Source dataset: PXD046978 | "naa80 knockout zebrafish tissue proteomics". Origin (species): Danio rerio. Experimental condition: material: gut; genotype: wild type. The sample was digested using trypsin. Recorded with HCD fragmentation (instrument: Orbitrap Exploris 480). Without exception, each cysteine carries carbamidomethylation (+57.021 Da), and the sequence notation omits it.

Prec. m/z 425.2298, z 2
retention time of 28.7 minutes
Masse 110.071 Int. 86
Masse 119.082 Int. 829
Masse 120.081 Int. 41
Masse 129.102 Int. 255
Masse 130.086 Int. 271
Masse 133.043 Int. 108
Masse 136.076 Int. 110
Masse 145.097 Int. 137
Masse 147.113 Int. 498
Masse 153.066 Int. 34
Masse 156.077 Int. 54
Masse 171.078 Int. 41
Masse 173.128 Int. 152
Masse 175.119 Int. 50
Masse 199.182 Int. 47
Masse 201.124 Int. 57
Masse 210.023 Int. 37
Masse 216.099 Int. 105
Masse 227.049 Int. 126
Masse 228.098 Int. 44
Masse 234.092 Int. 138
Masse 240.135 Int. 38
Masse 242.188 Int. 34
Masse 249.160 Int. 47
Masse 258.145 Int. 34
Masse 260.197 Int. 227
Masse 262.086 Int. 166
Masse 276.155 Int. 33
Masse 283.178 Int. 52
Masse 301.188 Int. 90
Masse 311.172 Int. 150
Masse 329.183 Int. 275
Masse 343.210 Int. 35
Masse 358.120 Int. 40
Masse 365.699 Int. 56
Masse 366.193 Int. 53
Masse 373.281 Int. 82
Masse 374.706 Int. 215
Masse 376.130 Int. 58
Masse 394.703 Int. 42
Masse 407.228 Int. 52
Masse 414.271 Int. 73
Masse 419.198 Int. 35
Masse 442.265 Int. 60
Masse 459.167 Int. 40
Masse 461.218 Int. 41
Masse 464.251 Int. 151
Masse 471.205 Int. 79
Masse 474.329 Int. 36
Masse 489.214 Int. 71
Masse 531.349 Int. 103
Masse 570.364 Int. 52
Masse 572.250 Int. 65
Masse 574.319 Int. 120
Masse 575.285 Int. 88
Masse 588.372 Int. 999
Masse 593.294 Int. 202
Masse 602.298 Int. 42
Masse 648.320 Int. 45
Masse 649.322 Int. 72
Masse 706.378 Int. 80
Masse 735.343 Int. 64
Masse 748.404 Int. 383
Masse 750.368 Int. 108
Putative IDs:
#1 TCGGTLIK [0.99]
Modifications: only the fixed ones
Elemental formula: C35H64N10O12S
Calculated monoisotopic mass: 848.4426 Da
Error: +2.9 ppm
Intensity explained: 53%
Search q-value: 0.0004
Protein: pancreatic elastase (cela1.6, Q6AZC0)
Protein positions: 58-65
Protein's organism: Danio rerio
Measured neutral mass: 848.445 Da
Order not fixed by the main ion series: none
Marked peaks: 588.372 [y6]; 147.113 [y1]; 748.404 [y7]; 329.183 [internal GGTL]; 130.086 [y1-NH3]; 129.102 [y1-H2O]; 260.197 [y2]; 374.706 [y7 2+]; 262.086 [b2]; 234.092 [a2]; 133.043 [imm(C(cam))]; 216.099 [internal GGT]; 531.349 [y5]; 373.281 [y3]; 572.250 [b6-H2O]; 376.130 [b4]; 365.699 [y7-H2O 2+]; 366.193 [y7-NH3 2+]; 570.364 [y6-H2O]; 358.120 [b4-H2O]; 459.167 [b5-H2O]; 474.329 [y4]; 242.188 [y2-H2O]